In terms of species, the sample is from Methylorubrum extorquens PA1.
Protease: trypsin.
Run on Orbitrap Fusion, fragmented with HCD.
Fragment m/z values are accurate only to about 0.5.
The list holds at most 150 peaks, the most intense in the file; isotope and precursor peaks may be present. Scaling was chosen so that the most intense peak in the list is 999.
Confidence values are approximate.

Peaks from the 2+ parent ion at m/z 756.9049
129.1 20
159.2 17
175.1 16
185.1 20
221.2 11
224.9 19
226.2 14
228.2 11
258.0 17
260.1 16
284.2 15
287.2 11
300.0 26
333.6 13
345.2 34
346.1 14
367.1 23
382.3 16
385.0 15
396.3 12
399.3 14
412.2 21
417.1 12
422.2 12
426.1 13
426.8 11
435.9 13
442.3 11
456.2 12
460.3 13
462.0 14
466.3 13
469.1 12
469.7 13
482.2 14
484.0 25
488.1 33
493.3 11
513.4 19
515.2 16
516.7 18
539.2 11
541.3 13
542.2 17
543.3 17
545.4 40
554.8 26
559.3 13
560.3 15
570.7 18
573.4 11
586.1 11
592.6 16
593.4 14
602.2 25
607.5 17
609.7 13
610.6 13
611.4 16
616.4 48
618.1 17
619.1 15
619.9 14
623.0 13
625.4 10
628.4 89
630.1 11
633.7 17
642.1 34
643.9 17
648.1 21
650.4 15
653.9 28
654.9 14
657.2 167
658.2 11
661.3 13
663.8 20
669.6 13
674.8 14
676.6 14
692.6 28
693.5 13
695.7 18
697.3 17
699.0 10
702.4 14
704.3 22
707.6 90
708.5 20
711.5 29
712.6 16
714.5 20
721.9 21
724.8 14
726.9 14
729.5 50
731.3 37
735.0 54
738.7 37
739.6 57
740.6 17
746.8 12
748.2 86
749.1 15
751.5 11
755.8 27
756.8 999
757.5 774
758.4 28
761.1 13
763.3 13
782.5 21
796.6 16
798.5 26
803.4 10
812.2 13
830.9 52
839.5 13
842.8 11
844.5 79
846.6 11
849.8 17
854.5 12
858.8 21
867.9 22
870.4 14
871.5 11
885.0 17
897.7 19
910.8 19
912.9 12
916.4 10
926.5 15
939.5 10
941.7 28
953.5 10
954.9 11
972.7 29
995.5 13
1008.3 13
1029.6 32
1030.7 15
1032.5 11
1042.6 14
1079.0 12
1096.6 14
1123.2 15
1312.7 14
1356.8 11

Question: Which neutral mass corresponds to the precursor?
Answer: 1511.795 Da = 2 × (m/z − 1.00728).

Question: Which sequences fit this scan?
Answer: VTGPEGKLDAGALER
Estimated confidence: almost certain, 99%

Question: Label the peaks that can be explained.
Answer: 175.1 y1, 417.1 y3, 545.4 y5, 616.4 y6, 731.3 y7, 844.5 y8, 972.7 y9, 1029.6 y10, 628.4 y12++, 1312.7 y13, 657.2 y13++, 707.6 y14++, 541.3 b6, 782.5 b8, 897.7 b9, 1096.6 b12, 287.2 y2-NH3, 399.3 y3-H2O, 466.3 b5-H2O, 456.2 a5, 748.2 parent-H2O++, 1030.7 y10 iso1

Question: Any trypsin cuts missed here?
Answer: It contains 1, located after K7.

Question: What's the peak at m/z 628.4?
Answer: Ion: y12++. m/z: 628.4. Corresponds to the last 12 residues (PEGKLDAGALER), charge 2+.

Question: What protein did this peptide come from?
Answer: Isobutyryl-CoA dehydrogenase (ibd2, Q8RM51), residues 42 to 56; number of other genes with the same peptide: 2.